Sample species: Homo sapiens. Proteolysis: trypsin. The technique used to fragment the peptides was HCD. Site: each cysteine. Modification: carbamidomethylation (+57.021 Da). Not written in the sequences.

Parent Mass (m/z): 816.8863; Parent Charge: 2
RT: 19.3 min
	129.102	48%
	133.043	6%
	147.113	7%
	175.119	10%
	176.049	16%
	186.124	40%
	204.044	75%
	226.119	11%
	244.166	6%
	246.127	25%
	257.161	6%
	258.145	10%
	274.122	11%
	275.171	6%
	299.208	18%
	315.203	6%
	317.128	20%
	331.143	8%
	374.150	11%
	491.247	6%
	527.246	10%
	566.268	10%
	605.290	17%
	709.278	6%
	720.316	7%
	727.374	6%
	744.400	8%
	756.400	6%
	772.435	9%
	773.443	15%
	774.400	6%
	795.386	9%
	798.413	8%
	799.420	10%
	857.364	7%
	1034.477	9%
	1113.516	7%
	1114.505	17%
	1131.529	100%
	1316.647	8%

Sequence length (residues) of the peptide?
It has 15 residues.

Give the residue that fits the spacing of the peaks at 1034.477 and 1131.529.
The residue matching the gap of 97.052 is proline (P), residue mass 97.053.

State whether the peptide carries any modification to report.
Yes. Modification(s): carbamylation on the N-terminus.

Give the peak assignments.
147.113 [y1], 275.171 [y2], 491.247 [y4], 605.290 [y5], 720.316 [y6], 1034.477 [y10], 1131.529 [y11], 566.268 [y11++], 1316.647 [y13], 204.044 [b1], 317.128 [b2], 374.150 [b3], 129.102 [y1-H2O], 257.161 [y2-H2O], 258.145 [y2-NH3], 1113.516 [y11-H2O], 1114.505 [y11-NH3], 176.049 [a1], 186.124 [internal GK], 299.208 [internal IGK], 527.246 [internal PGGSLD], 133.043 [C(cam) immonium]

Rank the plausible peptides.
[Carbamyl]-CIGKPGGSLDNSEQK (very high)

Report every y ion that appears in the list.
y1, y2, y4, y5, y6, y10, y11 and y13.

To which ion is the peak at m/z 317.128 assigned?
m/z 317.128 is identified as b2, representing the first 2 residues (CI), charge 1+.

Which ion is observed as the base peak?
The annotation at m/z 1131.529 is y11, which stands for the last 11 residues (PGGSLDNSEQK), charge 1+.

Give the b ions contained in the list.
b1, b2 and b3.